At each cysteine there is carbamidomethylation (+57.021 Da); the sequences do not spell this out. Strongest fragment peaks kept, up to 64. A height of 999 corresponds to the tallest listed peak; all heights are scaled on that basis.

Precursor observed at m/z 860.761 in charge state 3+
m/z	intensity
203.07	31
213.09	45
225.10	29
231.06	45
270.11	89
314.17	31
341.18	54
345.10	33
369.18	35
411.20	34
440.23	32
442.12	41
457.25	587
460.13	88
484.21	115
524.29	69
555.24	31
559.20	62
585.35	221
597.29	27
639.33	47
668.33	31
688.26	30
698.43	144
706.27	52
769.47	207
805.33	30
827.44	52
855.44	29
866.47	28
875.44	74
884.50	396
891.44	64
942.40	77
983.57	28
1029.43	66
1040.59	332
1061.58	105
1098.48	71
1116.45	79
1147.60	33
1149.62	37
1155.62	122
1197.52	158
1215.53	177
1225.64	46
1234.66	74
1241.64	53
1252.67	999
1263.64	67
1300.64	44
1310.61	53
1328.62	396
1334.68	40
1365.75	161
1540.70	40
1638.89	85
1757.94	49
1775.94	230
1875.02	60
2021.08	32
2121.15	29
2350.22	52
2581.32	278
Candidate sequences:
1) DDGGDVFVHSSVLPDGVDALKPGQR, secure, 99%
Modifications: none; Monoisotopic mass: 2579.2616 Da; Share of listed intensity explained: 80%; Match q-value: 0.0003; Species: Streptomyces rimosus; Residues whose order the peaks leave open: S11-V12, P22-R25
What each peak is: 203.07 a2, 213.09 int. PD, 225.10 int. HS, 231.06 b2, 270.11 int. PDG, 345.10 b4, 369.18 int. PDGV, 411.20 int. VHSS, 440.23 y4-NH3, 442.12 b5-H2O, 457.25 y4, 460.13 b5, 484.21 int. PDGVD, 555.24 int. PDGVDA, 559.20 b6, 585.35 y5, 688.26 b7-H2O, 698.43 y6, 706.27 b7, 769.47 y7, 805.33 b8, 884.50 y8, 942.40 b9, 983.57 y9, 1029.43 b10, 1040.59 y10, 1155.62 y11, 1197.52 b12-H2O, 1215.53 b12, 1234.66 y12-H2O, 1252.67 y12, 1310.61 b13-H2O, 1328.62 b13, 1365.75 y13, 1540.70 b15, 1638.89 y16, 1757.94 y17-H2O, 1775.94 y17, 1875.02 y18, 2121.15 y20, 2350.22 y23

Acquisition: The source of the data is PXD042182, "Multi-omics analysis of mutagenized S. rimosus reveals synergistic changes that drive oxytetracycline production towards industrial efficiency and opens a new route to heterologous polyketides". Derived from Streptomyces rimosus subsp. rimosus. Multi-omics comparison of wild-type Streptomyces rimosus with a classical-mutagenesis oxytetracycline hyperproducer, and a derivative in which the oxytetracycline cluster was deleted, grown in mannitol minimal medium. Label-free proteomes were taken during the oxytetracycline production phase (24 h) in biological triplicates. The runs here are MaxQuant peak-list partitions that each contain spectra from all samples. Sample conditions: material: cells. Digest: trypsin. Note that the instrument was Q Exactive HF. Multiply charged fragments may be listed at their singly charged m/z, since the data were charge-deconvoluted.